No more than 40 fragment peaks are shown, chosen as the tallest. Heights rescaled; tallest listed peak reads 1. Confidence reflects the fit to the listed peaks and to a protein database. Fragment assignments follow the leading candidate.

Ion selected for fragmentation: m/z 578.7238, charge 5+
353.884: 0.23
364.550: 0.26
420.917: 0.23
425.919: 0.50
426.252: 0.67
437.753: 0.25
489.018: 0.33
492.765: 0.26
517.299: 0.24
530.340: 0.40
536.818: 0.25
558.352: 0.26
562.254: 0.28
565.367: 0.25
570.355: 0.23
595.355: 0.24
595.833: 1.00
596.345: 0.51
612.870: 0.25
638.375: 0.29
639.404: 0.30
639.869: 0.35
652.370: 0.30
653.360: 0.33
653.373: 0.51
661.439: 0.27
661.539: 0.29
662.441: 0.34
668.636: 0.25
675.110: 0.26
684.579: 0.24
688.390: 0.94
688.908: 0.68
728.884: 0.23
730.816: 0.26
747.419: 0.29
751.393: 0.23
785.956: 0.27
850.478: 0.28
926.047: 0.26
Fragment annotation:
661.439: y5+
596.345: y9++
639.869: y10++ +S
688.390: y11++ +P
850.478: y14++ +LPN
595.833: b10++
652.370: b11++ +L
First choice: SEKVIRKDYALPNPSWTKDLRLLF
Posterior probability: 90%
Mods: none
Explained intensity: 27%
Backbone bonds with an ion: 6 of 23
Source protein: Acyl-coenzyme A thioesterase THEM4 (Them4, Q3UUI3)
Residues: 29-52
Protein's organism: Mus musculus
Measured neutral mass: 2888.583 Da
Order not fixed by the main ion series: S1-A10, P12-N13, W16-D19, L20-F24

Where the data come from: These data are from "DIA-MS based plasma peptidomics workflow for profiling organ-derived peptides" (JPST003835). Sample from Mus musculus. Conditions of this sample: material: hippocampus; extract: endogenous peptide extract. These are peptides measured without any protease digest. Run on timsTOF HT.